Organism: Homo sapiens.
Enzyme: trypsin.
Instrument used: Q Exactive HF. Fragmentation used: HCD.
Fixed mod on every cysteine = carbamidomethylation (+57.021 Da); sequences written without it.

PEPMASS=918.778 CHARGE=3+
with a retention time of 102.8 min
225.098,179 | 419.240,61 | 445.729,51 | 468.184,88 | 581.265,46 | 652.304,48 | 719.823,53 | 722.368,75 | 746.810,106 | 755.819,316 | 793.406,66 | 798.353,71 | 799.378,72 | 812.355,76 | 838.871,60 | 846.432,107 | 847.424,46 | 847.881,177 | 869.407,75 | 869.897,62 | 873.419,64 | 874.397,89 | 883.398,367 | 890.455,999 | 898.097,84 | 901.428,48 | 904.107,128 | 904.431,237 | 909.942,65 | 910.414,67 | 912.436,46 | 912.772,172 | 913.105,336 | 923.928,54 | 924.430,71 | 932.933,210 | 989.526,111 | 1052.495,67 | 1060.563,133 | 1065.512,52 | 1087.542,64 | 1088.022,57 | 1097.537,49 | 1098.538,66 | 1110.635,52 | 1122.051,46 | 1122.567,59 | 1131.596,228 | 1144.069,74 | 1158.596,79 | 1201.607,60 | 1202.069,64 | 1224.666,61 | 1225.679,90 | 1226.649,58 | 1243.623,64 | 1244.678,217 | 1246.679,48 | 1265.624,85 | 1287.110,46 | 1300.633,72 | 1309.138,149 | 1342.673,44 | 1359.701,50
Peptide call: HSQDLAFLSMLNDIAAVPATAMPFR with a potassium ion in place of a proton (+37.956 Da) (unlocalised), 0.90
From protein: Fatty acid synthase (FASN, P49327)
Neutral mass: 2753.312 Da
Matched peaks: 419.240 [y3], 722.368 [y6], 793.406 [y7], 890.455 [y8], 445.729 [y8²⁺], 989.526 [y9], 1060.563 [y10], 1131.596 [y11], 1244.678 [y12], 1087.542 [y20²⁺], 1144.069 [y21²⁺], 1201.607 [y22²⁺], 1265.624 [y23²⁺], 1309.138 [y24²⁺], 225.098 [b2], 468.184 [b4], 581.265 [b5], 652.304 [b6], 799.378 [b7], 1243.623 [b11], 755.819 [b13²⁺], 812.355 [b14²⁺], 847.881 [b15²⁺], 883.398 [b16²⁺], 932.933 [b17²⁺], 873.419 [y8-NH3], 1226.649 [y12-H2O], 869.407 [y16-H2O²⁺], 869.897 [y16-NH3²⁺], 1300.633 [y24-NH3²⁺], 746.810 [b13-H2O²⁺], 838.871 [b15-H2O²⁺], 874.397 [b16-H2O²⁺], 923.928 [b17-H2O²⁺], 924.430 [b17-NH3²⁺], 912.772 [parent-H2O³⁺], 913.105 [parent-NH3³⁺]